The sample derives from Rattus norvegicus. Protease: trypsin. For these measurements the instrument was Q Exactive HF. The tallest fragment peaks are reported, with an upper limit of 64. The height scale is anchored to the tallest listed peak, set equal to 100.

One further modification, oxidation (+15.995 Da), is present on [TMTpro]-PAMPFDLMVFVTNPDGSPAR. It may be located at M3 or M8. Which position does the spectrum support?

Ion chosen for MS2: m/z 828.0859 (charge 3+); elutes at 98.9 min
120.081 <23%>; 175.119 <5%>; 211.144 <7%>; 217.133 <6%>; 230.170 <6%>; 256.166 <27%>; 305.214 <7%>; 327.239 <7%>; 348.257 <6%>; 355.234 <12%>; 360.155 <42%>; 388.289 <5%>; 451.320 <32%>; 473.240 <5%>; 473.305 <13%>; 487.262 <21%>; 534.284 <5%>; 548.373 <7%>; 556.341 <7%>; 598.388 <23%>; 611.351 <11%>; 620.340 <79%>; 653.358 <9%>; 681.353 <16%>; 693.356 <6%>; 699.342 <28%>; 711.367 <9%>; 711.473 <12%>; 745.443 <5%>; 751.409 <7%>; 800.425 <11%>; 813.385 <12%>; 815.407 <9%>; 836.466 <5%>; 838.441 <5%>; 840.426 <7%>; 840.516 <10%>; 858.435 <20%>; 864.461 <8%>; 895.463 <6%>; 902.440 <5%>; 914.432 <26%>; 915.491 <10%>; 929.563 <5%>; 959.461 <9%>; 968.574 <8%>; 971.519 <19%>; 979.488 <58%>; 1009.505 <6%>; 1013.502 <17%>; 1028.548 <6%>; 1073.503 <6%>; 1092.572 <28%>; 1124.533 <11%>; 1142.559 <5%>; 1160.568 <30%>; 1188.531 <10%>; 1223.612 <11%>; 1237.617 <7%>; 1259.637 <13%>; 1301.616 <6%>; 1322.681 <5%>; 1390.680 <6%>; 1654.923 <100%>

The evidence from b3 at 620.340, b6 at 979.488 and b7 at 1092.572 fits M3 and not M8. The site of modification is M3; the peptide is [TMTpro]-PAM[Oxidation]PFDLMVFVTNPDGSPAR.

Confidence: very strong, 99%
Interpreted peaks: 120.081 immonium F | 175.119 y1 | 305.214 cleaved tag | 360.155 internal-PFD | 473.240 internal-PFDL | 473.305 b2 | 487.262 y5 | 556.341 b3-CH4SO | 620.340 b3 | 699.342 y7 | 813.385 y8 | 836.466 a5 | 864.461 b5 | 914.432 y9 | 915.491 b6-CH4SO | 979.488 b6 | 1013.502 y10 | 1092.572 b7 | 1142.559 y11-H2O | 1160.568 y11 | 1223.612 b8 | 1259.637 y12 | 1322.681 b9 | 1390.680 y13